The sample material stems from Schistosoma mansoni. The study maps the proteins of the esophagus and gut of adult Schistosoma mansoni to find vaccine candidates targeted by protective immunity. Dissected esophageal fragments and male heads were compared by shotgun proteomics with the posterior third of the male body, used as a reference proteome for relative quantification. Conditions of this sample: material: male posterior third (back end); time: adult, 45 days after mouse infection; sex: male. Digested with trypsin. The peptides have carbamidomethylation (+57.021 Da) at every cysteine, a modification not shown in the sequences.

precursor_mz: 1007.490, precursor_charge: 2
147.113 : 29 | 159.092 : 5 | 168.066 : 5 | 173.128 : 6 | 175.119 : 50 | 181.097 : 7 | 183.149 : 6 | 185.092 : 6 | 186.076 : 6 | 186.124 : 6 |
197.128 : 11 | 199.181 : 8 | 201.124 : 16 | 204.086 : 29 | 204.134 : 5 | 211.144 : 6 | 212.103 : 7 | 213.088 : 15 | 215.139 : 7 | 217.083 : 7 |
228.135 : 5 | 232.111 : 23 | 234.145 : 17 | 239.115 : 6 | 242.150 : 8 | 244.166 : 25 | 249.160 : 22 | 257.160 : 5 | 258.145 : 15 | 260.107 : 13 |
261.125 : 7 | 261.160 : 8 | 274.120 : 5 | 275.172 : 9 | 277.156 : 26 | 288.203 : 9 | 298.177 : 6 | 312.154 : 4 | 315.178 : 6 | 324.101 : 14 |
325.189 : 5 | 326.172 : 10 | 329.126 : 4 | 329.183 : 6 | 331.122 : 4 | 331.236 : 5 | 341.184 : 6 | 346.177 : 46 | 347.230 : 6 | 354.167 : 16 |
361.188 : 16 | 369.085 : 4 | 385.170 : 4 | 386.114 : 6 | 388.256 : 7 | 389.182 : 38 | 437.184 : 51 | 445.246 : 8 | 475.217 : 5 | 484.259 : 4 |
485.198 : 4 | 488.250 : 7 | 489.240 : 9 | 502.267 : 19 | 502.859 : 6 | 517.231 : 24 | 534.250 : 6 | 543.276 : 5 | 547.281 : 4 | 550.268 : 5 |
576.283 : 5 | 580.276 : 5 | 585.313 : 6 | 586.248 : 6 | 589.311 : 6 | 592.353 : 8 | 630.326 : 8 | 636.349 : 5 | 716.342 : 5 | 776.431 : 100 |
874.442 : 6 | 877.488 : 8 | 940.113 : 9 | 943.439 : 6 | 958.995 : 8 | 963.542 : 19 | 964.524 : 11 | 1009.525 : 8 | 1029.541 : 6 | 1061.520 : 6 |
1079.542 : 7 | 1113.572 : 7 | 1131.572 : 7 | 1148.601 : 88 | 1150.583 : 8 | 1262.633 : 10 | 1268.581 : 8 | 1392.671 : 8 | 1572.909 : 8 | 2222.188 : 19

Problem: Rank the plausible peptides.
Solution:
#1 LYCVSENPSSTPSGFIQK [high, 90%]

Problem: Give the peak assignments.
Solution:
147.113,y1
249.160,a2
257.160,y2-H2O
258.145,y2-NH3
275.172,y2
277.156,b2
388.256,y3
389.182,internal-PSGF
437.184,b3
502.267,internal-PSGFI
592.353,y5
630.326,internal-PSGFIQ
776.431,y7
877.488,y8
964.524,y9
1131.572,y11-NH3
1148.601,y11
1262.633,y12